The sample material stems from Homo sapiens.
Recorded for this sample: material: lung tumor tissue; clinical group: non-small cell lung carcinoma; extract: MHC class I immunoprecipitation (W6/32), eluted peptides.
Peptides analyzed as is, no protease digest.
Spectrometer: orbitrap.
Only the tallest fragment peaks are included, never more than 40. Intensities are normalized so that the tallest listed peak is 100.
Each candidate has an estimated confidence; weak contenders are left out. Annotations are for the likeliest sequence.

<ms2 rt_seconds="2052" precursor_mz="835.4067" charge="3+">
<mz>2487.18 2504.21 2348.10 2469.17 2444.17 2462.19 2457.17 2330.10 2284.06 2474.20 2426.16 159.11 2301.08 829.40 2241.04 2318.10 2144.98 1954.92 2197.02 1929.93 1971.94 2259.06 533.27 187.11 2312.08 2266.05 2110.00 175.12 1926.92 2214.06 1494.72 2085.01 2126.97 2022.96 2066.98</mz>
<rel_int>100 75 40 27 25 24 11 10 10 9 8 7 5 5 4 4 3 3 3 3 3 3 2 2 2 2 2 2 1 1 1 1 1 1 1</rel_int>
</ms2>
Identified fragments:
2504.21: prec
2330.10: b23
159.11: a2
2301.08: y22-NH3
2318.10: y22
1954.92: b19-NH3
1971.94: b19
533.27: y5
187.11: b2
2312.08: b23-H2O
175.12: y1
2214.06: y21-NH3
1494.72: y15
Peptide candidates:
#1 SVSSSSYRRMFGGPGTASRPSSSR	60%